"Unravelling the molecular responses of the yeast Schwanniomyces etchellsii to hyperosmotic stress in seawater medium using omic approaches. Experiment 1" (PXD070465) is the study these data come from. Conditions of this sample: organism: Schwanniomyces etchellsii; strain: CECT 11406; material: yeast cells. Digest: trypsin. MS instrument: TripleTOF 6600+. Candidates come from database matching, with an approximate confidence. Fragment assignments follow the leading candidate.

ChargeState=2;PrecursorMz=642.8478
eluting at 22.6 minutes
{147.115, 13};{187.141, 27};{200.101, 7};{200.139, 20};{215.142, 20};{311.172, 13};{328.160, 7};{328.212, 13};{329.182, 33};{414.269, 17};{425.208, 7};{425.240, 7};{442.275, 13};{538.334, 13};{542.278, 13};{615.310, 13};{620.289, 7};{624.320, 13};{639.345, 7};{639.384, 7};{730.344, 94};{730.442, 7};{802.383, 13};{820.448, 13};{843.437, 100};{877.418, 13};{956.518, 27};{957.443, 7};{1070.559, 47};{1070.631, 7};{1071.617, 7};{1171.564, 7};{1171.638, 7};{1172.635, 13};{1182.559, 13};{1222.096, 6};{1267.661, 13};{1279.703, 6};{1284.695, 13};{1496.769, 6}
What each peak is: 147.115 y1, 187.141 a2, 215.142 b2, 311.172 b3-18, 329.182 b3, 425.240 b4-17, 442.275 b4, 538.334 b5-17, 542.278 y4, 639.384 b6-17, 730.344 y6, 843.437 y7, 956.518 y8, 1070.559 y9, 1284.695 parent
Candidate sequences:
#1 ITNLITSTMYK	confident, 99%
Mods: none
Monoisotopic mass: 1283.6795 Da
Precursor mass error: +1.2 ppm
Explained intensity: 64%
Bonds covered: 6 of 10
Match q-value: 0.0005